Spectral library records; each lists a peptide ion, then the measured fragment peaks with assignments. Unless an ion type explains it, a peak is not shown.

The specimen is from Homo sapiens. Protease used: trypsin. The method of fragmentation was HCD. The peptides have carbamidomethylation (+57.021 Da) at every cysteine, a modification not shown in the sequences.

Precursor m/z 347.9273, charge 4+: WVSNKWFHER
110.07	54	H immonium
120.08	100	F immonium
159.09	88	W immonium
175.12	59	y1
221.11	20	y3++
285.13	25	int(FH)
294.65	10	y4++
304.16	41	y2
379.17	21	y5-NH3++
441.22	48	y3
588.29	69	y4
774.37	44	y5
Certainty: high

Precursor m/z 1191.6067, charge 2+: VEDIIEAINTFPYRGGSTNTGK
185.13	19	int(AI)
200.14	13	int(IN-CO)
201.12	27	a2
204.13	12	y2
228.13	14	int(IN)
229.12	26	b2
305.18	12	y3
314.17	17	int(IEA)
344.14	100	b3
358.16	13	int(EDI)
429.24	34	a4
457.23	41	b4
471.25	14	int(EDII)
770.39	15	b7
1137.57	54	y11
1284.63	21	y12
1385.68	18	y13
1499.72	40	y14
1612.82	22	y15
1683.83	16	y16
1684.84	24	y16 isotope
1812.89	17	y17
Certainty: high

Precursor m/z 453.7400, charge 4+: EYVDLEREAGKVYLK
102.06	9	a1
129.10	81	y1-H2O
130.09	32	y1-NH3
136.08	100	Y immonium
147.11	35	y1
260.20	17	y2
265.12	14	a2
423.26	14	y3
474.26	13	y12+++
522.33	9	y4
596.84	15	y10++
653.38	14	y11++
710.89	25	y12++
Certainty: fairly high